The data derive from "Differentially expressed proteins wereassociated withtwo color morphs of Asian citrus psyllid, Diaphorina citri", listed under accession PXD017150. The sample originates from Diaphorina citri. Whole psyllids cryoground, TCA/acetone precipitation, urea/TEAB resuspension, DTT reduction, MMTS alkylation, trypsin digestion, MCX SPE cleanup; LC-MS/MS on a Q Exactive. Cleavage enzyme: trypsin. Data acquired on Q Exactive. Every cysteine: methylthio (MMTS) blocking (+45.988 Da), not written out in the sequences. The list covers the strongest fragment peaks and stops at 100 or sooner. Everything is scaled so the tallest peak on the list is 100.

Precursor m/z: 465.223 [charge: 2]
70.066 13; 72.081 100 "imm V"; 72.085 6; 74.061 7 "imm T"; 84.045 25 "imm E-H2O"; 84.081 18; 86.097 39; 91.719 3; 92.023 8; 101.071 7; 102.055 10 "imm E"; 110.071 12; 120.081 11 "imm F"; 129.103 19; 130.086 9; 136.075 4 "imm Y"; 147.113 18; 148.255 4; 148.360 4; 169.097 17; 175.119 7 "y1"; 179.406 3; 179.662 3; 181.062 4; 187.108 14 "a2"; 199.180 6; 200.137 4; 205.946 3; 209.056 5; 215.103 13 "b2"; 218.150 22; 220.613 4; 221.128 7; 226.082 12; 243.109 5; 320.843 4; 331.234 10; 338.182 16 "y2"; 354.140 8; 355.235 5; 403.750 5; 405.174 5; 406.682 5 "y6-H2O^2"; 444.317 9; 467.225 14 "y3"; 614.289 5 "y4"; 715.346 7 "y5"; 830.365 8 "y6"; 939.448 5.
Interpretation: VDTFEYR
Confidence in the match: firm, 99%
Elemental formula: C42H60N10O14 | Theoretical neutral mass: 928.4290 Da | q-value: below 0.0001 | Neutral mass: 928.431 Da